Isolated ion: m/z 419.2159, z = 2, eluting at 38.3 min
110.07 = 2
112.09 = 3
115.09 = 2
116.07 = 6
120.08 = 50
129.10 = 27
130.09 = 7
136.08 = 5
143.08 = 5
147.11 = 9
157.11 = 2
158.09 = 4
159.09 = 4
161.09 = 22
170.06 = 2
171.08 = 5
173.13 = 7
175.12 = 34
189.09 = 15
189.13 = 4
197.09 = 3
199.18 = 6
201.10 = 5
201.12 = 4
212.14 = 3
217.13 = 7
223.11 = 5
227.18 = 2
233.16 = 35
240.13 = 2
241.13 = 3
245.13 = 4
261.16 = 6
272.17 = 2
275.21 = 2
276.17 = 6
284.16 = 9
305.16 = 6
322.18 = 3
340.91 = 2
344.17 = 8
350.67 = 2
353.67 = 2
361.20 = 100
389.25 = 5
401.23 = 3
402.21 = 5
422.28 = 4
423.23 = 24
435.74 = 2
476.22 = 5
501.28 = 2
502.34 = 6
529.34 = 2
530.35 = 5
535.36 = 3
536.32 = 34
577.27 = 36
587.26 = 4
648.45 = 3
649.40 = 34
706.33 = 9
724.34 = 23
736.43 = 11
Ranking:
#1 LFTDWR, probability 0.99
Error: -1.0 ppm
Neutral mass: 836.417 Da
Interpreted peaks:
mz,ion
112.09,immonium R-NH3
120.08,immonium F
157.11,y1-H2O
158.09,y1-NH3
159.09,immonium W
175.12,y1
233.16,a2
261.16,b2
344.17,y2-NH3
353.67,y5-H2O^2
361.20,y2
476.22,y3
577.27,y4
706.33,y5-H2O
724.34,y5

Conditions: The sample: run type: standard. Fragmented using HCD. Sample: chemically synthesised peptides.